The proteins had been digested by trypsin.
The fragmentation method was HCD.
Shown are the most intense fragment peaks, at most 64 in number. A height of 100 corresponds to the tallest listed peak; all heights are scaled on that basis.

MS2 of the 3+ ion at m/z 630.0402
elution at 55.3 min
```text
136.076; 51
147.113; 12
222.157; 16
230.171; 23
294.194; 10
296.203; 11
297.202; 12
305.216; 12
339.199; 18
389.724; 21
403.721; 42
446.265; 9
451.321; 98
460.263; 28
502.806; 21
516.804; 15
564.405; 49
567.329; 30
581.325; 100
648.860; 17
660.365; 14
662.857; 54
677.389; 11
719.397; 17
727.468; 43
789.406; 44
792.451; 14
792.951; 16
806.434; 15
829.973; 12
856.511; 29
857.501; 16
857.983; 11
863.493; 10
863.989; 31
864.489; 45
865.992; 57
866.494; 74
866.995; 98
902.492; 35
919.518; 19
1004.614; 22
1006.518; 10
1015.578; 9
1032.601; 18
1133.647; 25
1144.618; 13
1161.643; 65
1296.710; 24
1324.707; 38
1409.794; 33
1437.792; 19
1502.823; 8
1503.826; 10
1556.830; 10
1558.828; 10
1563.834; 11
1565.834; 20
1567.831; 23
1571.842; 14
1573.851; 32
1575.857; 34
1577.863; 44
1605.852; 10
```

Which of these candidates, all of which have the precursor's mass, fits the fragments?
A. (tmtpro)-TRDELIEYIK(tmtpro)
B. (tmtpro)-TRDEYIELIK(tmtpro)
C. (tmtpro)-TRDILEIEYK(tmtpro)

A
Matched ions (b and y): 18 for A, 10 for B and 8 for C.

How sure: 99%
Peak annotations:
b7++	581.325
y1	451.321
b7	1161.643
b8++	662.857
immonium Y	136.076
y2	564.405
b4-NH3	789.406
y3	727.468
b4++	403.721
b8	1324.707
b5-NH3	902.492
a9	1409.794
y4	856.511
b5++	460.263
a7	1133.647
a8	1296.710
b5	919.518
b9	1437.792
b6	1032.601
b3++	339.199
b9++	719.397
b4	806.434
b6++	516.804
b3-NH3	660.365
b7-NH3	1144.618
tag ion	305.216
b3	677.389
b6-NH3	1015.578